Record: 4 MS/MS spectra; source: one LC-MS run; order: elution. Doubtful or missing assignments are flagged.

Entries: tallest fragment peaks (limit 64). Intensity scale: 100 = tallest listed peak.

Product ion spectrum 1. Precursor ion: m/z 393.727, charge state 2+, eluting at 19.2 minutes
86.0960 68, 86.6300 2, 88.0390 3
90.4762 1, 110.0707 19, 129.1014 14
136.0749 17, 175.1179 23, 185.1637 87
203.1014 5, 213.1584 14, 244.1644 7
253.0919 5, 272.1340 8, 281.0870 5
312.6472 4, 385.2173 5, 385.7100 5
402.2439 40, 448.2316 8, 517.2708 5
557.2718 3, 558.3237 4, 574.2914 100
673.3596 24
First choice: LVGDLNR
Probability correct: 0.90
Matched intensity: 78%
Peaks accounted for: 574.2914 = y5, 185.1637 = a2, 86.0960 = L/I immonium, 402.2439 = y3, 673.3596 = y6, 175.1179 = y1, 213.1584 = b2, 272.1340 = y2-NH3, 517.2708 = y4, 88.0390 = D immonium

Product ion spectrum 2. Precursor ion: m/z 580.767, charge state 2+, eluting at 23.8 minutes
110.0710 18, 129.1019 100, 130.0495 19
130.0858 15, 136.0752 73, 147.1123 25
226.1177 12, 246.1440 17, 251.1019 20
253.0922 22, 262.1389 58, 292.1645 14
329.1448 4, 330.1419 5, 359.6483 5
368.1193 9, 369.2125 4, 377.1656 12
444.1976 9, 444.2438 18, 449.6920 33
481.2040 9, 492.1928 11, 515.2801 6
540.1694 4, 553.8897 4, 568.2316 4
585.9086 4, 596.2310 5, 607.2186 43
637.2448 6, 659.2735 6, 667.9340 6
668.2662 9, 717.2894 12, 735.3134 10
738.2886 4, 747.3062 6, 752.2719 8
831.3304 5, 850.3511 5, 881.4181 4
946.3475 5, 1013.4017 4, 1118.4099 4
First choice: MQEAGEAPTVQ
Probability correct: 0.65
Peaks accounted for: 130.0495 = y1-NH3, 444.2438 = y4, 246.1440 = y2, 717.2894 = b7, 515.2801 = y5

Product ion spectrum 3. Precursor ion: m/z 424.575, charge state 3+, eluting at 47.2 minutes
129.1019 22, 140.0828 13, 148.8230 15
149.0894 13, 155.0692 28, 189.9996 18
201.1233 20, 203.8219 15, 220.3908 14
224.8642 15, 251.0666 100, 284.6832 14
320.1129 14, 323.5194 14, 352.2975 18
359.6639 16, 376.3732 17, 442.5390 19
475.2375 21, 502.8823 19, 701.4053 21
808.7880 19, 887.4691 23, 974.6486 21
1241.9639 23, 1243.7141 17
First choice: IGTIADLIHYR
Probability correct: 0.65
Peaks accounted for: 887.4691 = y7, 475.2375 = y3, 701.4053 = y5

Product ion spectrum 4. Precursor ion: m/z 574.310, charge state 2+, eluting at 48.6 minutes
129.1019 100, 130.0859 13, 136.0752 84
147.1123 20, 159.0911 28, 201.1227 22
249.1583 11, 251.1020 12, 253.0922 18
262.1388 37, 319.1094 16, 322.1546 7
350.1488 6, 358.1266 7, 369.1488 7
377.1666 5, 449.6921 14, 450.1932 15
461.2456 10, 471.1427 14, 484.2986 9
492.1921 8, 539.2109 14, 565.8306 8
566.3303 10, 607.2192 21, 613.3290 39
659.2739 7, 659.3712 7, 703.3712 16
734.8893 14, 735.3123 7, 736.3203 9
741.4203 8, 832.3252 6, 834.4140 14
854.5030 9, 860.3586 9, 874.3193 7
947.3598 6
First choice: LSLMELAQSR
Probability correct: 0.80
Peaks accounted for: 201.1227 = b2, 703.3712 = y6, 834.4140 = y7, 461.2456 = y4

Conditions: Cleaved with trypsin. MS instrument: Orbitrap Fusion Lumos | fragmentation: HCD.